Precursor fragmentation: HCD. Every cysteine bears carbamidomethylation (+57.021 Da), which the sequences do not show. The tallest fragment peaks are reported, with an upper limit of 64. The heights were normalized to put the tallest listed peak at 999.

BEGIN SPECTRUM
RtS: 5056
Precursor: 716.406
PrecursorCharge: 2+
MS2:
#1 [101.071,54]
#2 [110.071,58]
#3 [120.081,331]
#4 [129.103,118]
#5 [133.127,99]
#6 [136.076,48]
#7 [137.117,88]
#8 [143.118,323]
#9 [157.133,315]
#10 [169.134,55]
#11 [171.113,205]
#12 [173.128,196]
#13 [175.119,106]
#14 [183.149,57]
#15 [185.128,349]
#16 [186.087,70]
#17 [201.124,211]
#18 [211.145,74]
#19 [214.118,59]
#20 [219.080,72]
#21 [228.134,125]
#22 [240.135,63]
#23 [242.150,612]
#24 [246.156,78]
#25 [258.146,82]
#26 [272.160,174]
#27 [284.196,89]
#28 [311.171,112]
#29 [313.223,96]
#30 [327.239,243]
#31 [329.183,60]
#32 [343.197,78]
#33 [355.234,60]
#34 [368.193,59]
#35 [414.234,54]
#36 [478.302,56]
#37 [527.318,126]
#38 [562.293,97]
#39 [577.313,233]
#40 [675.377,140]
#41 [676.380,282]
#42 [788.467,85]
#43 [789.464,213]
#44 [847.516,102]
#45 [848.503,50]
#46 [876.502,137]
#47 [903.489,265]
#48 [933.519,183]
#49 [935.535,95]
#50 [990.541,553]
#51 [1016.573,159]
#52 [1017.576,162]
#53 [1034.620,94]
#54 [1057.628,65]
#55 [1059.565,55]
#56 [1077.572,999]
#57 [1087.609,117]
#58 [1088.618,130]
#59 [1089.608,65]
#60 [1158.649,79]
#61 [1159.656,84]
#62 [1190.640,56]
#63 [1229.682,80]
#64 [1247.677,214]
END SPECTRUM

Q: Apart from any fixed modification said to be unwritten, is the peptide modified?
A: No, none to report.

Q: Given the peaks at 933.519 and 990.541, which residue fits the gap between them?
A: Observed 57.022, residue mass 57.021, matched to glycine (G).

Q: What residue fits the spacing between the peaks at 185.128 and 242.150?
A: The observed gap, 57.022, agrees with the residue mass of glycine (G), 57.021.

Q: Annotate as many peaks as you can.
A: y1 (175.119) | y2 (246.156) | y5 (577.313) | y6 (676.380) | y7 (789.464) | y8 (876.502) | y9 (933.519) | y10 (990.541) | y11 (1077.572) | y13 (1247.677) | b2 (185.128) | b3 (242.150) | b4 (355.234) | y11-H2O (1059.565) | a2 (157.133) | a4 (327.239) | int(LG-CO) (143.118) | int(LG) (171.113) | int(LS-CO) (173.128) | int(LS) (201.124) | int(SM) (219.080) | int(GLS-H2O) (240.135) | int(GLS) (258.146) | int(LGL) (284.196)

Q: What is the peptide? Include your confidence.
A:
- ALGLSGGSLVSMLAR: high